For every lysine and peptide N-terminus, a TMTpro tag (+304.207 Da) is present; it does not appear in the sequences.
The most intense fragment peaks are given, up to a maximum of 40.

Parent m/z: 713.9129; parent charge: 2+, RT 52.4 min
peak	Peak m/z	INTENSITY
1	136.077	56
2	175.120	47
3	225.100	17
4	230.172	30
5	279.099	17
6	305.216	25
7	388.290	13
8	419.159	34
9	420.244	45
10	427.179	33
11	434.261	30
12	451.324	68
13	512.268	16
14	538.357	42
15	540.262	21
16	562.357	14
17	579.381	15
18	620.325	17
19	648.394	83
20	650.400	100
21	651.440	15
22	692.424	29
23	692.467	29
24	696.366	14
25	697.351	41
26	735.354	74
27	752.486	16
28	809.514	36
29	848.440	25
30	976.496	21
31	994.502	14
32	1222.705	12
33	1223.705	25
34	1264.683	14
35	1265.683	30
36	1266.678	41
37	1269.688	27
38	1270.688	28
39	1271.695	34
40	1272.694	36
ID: DAEDLQK
Confidence: confident, 99%
Modified residues: only the fixed ones
Theoretical neutral mass: 1425.7961 Da
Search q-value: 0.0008
Order not fixed by the main ion series: A2-E3
Peaks accounted for: y1 at 451.32 | y2 at 579.38 | y3 at 692.47 | b1 at 420.24 | b3 at 620.33 | b4 at 735.35 | b5 at 848.44 | b6 at 976.50 | y2-NH3 at 562.36 | intact tag at 305.22

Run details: The sample analysed here came from Mus musculus. The study examines how protein solubility in mouse cerebellum changes with age, profiling soluble and insoluble (insolubilome) tissue fractions. Samples were pooled in one 18-plex TMT set, and each run is one basic pH reverse phase fraction of that pooled mix. Sample conditions: run type: fraction series; material: cerebellum; fraction: 42. The digest was prepared with trypsin. These are HCD spectra acquired on Orbitrap Exploris 480.